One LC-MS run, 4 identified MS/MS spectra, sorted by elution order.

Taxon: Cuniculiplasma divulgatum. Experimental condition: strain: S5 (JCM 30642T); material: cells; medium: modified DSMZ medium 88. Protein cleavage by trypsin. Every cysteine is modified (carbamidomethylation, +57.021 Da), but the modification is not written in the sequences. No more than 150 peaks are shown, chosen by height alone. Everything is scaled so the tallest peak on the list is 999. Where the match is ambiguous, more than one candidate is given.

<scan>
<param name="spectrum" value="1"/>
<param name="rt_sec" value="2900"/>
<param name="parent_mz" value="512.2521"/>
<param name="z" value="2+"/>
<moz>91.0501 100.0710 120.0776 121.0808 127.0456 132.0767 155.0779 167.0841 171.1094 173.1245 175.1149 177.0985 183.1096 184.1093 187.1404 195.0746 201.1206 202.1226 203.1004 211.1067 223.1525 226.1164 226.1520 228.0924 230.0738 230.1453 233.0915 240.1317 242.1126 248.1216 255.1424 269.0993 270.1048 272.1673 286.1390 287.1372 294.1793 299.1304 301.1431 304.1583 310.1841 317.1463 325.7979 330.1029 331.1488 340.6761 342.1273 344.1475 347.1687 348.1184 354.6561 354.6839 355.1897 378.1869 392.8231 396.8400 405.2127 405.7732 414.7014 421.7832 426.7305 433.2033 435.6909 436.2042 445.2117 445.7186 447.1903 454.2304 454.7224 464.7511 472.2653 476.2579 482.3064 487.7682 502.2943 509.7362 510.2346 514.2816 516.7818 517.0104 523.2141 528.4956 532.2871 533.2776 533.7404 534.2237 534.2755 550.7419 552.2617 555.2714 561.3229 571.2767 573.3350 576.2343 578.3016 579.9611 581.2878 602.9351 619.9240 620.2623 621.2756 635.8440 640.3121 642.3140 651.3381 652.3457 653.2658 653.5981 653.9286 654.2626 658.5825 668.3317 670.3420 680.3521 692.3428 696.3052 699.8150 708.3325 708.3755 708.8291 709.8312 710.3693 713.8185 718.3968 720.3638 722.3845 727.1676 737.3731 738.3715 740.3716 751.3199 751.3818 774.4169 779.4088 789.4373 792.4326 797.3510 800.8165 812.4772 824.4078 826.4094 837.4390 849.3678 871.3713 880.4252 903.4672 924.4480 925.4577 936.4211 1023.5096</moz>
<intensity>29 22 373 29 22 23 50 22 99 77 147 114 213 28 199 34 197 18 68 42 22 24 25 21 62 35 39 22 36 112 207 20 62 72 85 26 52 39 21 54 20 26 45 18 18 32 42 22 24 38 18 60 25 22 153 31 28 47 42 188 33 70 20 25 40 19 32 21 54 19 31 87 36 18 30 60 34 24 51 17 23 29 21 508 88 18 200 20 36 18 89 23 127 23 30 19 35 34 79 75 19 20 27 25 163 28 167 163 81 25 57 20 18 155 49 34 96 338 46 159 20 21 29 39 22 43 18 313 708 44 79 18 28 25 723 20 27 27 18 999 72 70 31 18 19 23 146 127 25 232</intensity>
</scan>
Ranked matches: {"GDISVEEFK": 0.90}
Mods: none
Precursor mass error: -2.3 ppm
Taxon: Cuniculiplasma divulgatum
Order taken from the database: G1-I3, F8-K9
Peak identities:
738.3715 → y6
120.0776 → Imm-F
651.3381 → y5
286.1390 → b3
294.1793 → y2
552.2617 → y4
121.0808 → Imm-F iso1
405.2127 → y3-H2O
652.3457 → y5 iso1
720.3638 → y6-H2O
454.2304 → b5-H2O

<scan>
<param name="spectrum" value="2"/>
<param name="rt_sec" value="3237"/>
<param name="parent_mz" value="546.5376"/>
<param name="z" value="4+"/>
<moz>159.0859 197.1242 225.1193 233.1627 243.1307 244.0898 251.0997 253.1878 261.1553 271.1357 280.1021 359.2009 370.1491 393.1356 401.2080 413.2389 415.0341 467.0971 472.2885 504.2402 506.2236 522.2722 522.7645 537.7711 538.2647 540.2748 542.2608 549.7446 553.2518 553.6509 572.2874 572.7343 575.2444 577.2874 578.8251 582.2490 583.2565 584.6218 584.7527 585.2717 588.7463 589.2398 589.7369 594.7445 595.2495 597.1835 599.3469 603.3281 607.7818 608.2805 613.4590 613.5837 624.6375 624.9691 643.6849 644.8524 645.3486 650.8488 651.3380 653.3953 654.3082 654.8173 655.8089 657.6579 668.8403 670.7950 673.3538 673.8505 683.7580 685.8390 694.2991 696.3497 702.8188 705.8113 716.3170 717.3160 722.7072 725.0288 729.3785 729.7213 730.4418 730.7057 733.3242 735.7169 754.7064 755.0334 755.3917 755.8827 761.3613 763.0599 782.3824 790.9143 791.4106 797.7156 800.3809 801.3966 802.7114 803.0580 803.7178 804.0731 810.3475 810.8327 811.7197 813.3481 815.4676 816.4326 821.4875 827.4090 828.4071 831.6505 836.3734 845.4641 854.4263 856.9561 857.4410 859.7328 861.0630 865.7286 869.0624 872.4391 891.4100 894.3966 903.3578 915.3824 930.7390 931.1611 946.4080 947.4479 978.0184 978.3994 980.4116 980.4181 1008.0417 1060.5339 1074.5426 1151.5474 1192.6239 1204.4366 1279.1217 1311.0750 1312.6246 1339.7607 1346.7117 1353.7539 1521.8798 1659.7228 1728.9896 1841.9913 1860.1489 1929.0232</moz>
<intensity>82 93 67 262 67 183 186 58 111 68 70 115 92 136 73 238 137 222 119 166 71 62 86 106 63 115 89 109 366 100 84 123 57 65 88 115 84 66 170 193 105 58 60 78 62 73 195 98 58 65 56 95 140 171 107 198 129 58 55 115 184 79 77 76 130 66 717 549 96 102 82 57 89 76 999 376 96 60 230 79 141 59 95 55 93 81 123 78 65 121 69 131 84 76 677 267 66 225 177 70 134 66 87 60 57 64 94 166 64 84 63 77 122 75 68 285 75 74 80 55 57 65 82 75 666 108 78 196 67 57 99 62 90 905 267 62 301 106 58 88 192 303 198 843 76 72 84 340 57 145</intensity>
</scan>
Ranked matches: {"EVIVHRPGTEIDYAMISPR": 0.90}
Mods: none
Precursor mass error: +0.4 ppm
Taxon: Cuniculiplasma divulgatum
Order taken from the database: E1-V2, I3-D12, S17-R19
Peak identities:
1346.7117 → b12
790.9143 → b14 2+
755.3917 → b13 2+
472.2885 → y4
359.2009 → y3
603.3281 → y5
791.4106 → b14 2+ iso1
978.0184 → y17 2+

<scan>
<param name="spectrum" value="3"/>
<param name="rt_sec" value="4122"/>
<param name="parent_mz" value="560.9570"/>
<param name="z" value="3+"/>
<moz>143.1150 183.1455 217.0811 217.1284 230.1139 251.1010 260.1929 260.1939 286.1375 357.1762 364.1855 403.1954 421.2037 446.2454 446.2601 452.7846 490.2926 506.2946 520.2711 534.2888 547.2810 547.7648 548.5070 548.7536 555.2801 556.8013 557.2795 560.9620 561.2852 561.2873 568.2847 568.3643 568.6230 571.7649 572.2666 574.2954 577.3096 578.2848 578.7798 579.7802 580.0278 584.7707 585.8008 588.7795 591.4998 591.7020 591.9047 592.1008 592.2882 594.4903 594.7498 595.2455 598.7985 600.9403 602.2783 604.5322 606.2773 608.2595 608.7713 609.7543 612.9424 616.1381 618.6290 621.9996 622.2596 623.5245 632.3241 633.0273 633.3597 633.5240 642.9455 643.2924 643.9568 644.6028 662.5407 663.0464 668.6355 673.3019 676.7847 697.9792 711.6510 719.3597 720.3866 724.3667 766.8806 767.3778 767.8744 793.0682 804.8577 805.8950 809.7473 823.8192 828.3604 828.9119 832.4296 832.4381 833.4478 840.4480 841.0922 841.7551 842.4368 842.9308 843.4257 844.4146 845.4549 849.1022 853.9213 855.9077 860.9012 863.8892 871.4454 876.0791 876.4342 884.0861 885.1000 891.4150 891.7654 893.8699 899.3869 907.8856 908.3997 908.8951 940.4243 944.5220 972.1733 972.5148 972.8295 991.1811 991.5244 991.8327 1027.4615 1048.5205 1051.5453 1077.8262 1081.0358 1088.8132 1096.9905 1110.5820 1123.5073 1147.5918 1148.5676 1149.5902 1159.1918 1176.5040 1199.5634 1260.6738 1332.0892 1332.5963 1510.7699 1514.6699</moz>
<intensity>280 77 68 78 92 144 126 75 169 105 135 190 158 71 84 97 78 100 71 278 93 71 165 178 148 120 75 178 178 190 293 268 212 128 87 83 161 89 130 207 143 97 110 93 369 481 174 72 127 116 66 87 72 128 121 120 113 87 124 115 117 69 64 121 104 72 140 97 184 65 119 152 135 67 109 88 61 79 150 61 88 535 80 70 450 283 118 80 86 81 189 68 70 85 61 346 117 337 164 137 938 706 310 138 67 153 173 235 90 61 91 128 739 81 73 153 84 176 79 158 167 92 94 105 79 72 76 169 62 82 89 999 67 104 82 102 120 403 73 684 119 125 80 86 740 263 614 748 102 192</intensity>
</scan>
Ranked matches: {"GISYIVSELSADGELK": 0.90}
Mods: none
Precursor mass error: -7.5 ppm
Taxon: Cuniculiplasma divulgatum
Order taken from the database: G1-I2, S3-Y4, A11-D12, G13-E14, L15-K16
Peak identities:
1048.5205 → y10
1147.5918 → y11
719.3597 → y7
832.4381 → y8
143.1150 → a2
534.2888 → b5
1260.6738 → y12
403.1954 → b4-H2O
633.3597 → b6
560.9620 → parent 3+
421.2037 → b4
555.2801 → parent-NH3 3+
632.3241 → y6
364.1855 → int. ISY
260.1929 → y2
833.4478 → y8 iso1
944.5220 → b9-H2O
1510.7699 → y14
506.2946 → a5
446.2601 → y4
574.2954 → y11 2+
720.3866 → b7

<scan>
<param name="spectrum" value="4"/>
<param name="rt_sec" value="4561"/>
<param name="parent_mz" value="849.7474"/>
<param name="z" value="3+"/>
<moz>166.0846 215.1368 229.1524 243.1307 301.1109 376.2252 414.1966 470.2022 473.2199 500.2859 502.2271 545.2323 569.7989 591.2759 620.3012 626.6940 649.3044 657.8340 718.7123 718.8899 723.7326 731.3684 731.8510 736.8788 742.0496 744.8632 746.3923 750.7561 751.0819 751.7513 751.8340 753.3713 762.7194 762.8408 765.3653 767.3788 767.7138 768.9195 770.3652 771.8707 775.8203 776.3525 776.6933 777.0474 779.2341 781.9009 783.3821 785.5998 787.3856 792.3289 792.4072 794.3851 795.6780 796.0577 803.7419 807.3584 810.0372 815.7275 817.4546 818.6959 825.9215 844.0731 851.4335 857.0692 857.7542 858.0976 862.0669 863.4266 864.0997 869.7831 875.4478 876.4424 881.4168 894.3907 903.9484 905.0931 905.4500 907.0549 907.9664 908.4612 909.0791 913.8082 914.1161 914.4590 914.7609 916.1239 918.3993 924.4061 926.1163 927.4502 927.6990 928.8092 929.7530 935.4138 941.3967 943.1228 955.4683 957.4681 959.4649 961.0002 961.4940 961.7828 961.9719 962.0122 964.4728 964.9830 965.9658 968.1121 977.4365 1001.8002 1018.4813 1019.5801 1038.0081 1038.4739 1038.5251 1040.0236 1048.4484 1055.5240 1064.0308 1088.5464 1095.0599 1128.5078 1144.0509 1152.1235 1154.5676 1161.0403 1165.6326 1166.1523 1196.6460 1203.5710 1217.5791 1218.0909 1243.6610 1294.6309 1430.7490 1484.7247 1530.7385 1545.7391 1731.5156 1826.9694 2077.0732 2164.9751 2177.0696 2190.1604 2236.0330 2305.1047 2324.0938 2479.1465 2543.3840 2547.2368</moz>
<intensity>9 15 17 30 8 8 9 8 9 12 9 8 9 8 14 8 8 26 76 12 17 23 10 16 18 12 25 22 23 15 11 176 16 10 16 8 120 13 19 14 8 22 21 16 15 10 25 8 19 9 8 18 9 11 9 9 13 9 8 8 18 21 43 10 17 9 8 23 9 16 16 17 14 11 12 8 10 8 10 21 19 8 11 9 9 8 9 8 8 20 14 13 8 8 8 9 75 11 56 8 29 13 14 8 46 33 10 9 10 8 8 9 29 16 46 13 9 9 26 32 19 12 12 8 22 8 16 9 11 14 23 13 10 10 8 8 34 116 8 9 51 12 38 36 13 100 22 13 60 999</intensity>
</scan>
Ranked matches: {"LEETFNYDGSLLHEIYFESLK": 0.90}
Mods: none
Precursor mass error: -0.5 ppm
Order taken from the database: N6-Y7, D8-I15, Y16-K21
Peak identities:
2547.2368 → parent
2305.1047 → y19
955.4683 → y16-H2O 2+
964.4728 → y16 2+
964.9830 → y16 2+ iso1
1088.5464 → y18 2+
243.1307 → b2
1038.0081 → y17 2+
1217.5791 → y20 2+
844.0731 → parent-NH3 3+
825.9215 → y14 2+
215.1368 → a2
620.3012 → b5
881.4168 → b15 2+
1218.0909 → y20 2+ iso1
1144.0509 → y19-H2O 2+
751.8340 → b13-NH3 2+
473.2199 → b4